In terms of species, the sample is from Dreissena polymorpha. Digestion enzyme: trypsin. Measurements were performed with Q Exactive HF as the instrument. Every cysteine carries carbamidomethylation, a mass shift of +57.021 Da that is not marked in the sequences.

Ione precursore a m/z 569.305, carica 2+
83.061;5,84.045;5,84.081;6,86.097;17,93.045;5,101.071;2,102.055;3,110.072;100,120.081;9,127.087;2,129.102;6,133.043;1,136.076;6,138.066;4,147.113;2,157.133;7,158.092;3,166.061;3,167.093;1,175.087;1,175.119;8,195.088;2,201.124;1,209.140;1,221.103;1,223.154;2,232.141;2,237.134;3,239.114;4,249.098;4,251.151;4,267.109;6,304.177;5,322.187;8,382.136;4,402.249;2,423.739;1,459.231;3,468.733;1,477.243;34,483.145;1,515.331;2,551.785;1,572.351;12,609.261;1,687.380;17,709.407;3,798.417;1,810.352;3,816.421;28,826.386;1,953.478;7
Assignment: ALHEDLNIGR
ID confidence: 99%
PTMs: none | Formula: C48H80N16O16 | Bonds covered: 6 of 9 | Observed mass: 1136.595 Da
Peak identities: Imm-E-H2O at 84.045 | Imm-L/I at 86.097 | Imm-E at 102.055 | Imm-H at 110.072 | a2 at 157.133 | y1-NH3 at 158.092 | y1 at 175.119 | int. LH-CO at 223.154 | y2 at 232.141 | int. HE-CO at 239.114 | int. HE-H2O at 249.098 | int. LH at 251.151 | int. HE at 267.109 | b3-H2O at 304.177 | b3 at 322.187 | int. HED at 382.136 | y8-NH3 2+ at 468.733 | y8 2+ at 477.243 | y5 at 572.351 | y6 at 687.380 | y7-H2O at 798.417 | y7 at 816.421 | y8 at 953.478